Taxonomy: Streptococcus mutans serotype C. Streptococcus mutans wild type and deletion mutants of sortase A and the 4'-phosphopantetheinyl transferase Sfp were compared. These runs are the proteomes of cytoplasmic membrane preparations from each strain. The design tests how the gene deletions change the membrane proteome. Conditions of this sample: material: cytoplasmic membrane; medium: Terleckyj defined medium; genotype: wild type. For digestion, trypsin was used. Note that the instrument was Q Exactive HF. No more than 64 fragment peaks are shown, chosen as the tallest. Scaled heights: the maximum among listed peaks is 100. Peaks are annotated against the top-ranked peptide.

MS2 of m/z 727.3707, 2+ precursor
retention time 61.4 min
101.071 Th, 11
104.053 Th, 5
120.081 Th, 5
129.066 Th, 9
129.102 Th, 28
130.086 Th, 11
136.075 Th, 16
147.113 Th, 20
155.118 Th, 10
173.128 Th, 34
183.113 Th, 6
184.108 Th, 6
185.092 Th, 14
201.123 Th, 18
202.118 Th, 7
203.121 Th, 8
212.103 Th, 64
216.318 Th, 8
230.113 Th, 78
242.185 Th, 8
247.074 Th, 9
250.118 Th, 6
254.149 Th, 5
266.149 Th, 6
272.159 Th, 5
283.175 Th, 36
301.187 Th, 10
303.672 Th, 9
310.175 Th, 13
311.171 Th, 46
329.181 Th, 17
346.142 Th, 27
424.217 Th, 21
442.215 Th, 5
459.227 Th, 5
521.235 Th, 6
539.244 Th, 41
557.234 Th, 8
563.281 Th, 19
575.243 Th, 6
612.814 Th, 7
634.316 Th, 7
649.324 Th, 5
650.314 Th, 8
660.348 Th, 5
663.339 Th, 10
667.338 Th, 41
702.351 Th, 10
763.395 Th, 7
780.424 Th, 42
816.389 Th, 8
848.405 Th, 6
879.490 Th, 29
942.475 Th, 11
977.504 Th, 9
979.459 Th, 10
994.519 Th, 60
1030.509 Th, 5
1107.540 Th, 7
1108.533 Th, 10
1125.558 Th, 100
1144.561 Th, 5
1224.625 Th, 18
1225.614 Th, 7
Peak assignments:
* 101.071 = a2
* 104.053 = imm(M)
* 129.066 = b2
* 129.102 = y1-H2O
* 130.086 = y1-NH3
* 136.075 = imm(Y)
* 147.113 = y1
* 173.128 = internal TV-CO
* 183.113 = internal TV-H2O
* 201.123 = internal TV
* 202.118 = a3
* 212.103 = b3-H2O
* 230.113 = b3
* 242.185 = internal LK
* 247.074 = internal MD
* 254.149 = internal ATV-H2O
* 272.159 = internal ATV
* 301.187 = a4
* 310.175 = y2
* 311.171 = b4-H2O
* 329.181 = b4
* 346.142 = internal VMD
* 424.217 = y3
* 442.215 = b5-H2O
* 459.227 = internal MDVL
* 521.235 = y4-H2O
* 539.244 = y4
* 557.234 = b6-H2O
* 563.281 = y9++
* 575.243 = b6
* 612.814 = y10++
* 649.324 = y5-H2O
* 650.314 = y5-NH3
* 663.339 = y11++
* 667.338 = y5
* 763.395 = y6-NH3
* 780.424 = y6
* 879.490 = y7
* 994.519 = y8
* 1107.540 = y9-H2O
* 1108.533 = y9-NH3
* 1125.558 = y9
* 1144.561 = b11
* 1224.625 = y10
Hits:
#1 GATVMDVLKDNYK [99%]
PTMs: none; Mass error: -1.0 ppm; Matched intensity: 83%; Cleavages seen: 11 of 12; Source protein: DUF4430 domain-containing protein (IGS65_004505, A0AAX1K5N0); Location: 58-70; Protein's organism: Streptococcus mutans; Neutral mass: 1452.727 Da; Residues the ladder does not order: G1-A2